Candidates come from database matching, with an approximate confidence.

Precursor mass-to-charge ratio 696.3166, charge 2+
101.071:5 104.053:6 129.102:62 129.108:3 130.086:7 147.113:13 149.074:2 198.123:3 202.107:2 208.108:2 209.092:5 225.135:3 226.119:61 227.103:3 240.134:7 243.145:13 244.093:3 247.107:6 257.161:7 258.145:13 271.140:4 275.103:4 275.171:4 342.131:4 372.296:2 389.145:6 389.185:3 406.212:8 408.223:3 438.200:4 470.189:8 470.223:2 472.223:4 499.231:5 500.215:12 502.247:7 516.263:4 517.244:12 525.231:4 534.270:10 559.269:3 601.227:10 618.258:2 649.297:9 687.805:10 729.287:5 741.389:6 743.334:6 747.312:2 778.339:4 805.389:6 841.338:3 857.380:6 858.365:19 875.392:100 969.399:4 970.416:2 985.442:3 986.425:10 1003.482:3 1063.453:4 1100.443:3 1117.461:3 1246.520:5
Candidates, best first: {"(pyro)-QYNKPEDQMQK": "secure"}
Calculated mass: 1390.6187 Da | Mass error: -0.0 ppm | Explained intensity: 77% | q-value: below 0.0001 | Protein match: Membrane protein insertase YidC (yidC, A0A2D3L8E2) | Residues: 419-429 | Residues whose order the peaks leave open: Q1-Y2
Peak assignments:
ion	m/z
y1	147.113
y2	275.171
y3	406.212
y4	534.270
y5	649.297
y6	778.339
y7	875.392
y7(2+)	438.200
y8	1003.482
y8(2+)	502.247
y9(2+)	559.269
b2	275.103
b3	389.145
b4	517.244
b6	743.334
b7	858.365
b8	986.425
b9	1117.461
y1-H2O	129.102
y1-NH3	130.086
y2-H2O	257.161
y2-NH3	258.145
y3-NH3	389.185
y4-H2O	516.263
y7-H2O	857.380
b4-H2O	499.231
b4-NH3	500.215
b7-NH3	841.338
b8-NH3	969.399
b9-NH3	1100.443
a2	247.107
precursor-NH3(2+)	687.805
PE-H2O internal	209.092
PE internal	227.103
NK internal	243.145
DQ internal	244.093
PED internal	342.131
PEDQ internal	470.189
KPED internal	470.223
PEDQM internal	601.227
PEDQMQ internal	729.287
Q immonium	101.071
M immonium	104.053

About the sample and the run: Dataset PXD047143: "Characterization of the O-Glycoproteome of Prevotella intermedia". The analysed material came from Prevotella intermedia ATCC 25611 = DSM 20706. The digest was prepared with trypsin. Measurements were performed with Orbitrap Fusion Lumos as the instrument.